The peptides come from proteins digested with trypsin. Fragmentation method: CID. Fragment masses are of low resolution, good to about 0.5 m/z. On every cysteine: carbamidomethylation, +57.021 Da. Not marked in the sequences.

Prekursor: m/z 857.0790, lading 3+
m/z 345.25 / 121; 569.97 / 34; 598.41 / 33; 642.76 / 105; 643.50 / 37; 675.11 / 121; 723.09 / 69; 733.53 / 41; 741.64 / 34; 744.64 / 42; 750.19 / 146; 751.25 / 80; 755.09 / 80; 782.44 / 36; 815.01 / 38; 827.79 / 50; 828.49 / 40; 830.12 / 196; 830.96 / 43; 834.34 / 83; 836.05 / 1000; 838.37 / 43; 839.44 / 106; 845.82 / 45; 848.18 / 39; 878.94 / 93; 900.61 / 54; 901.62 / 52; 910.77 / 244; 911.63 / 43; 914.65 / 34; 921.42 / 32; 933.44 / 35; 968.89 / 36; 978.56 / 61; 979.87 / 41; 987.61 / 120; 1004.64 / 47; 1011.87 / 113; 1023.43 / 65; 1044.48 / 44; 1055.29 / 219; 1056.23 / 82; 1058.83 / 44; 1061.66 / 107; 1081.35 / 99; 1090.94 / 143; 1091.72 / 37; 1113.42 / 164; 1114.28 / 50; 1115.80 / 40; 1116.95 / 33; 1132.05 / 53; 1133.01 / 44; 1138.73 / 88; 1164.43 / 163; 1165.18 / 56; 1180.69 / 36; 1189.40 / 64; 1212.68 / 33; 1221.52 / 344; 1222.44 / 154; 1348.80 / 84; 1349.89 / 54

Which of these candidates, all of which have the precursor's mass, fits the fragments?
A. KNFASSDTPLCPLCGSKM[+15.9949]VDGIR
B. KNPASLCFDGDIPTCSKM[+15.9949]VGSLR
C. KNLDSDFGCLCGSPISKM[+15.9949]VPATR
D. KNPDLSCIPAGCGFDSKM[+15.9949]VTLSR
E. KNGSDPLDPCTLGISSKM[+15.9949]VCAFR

KNFASSDTPLCPLCGSKM[+15.9949]VDGIR, option A. Matched b and y ions stand at 18 for A, 5 for B, 4 for C, 4 for D and 4 for E.

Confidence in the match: very strong
Ion assignments: 345.25 y3 +GIR, 921.42 y8, 978.56 y9 +G, 1138.73 y10 +C, 569.97 y10++, 1348.80 y12 +PL, 675.11 y12++, 755.09 y13++ +C, 910.77 y16++ +TPL, 1011.87 y18++ +SD, 1055.29 y19++ +S, 1090.94 y20++ +A, 1164.43 y21++ +F, 750.19 b7, 1061.66 b10 +TPL, 1113.42 b20++, 1044.48 b10-NH3, 834.34 y7 or b8-NH3, 1221.52 b11 or y22++, 751.25 b7 isotope, 1349.89 y12 isotope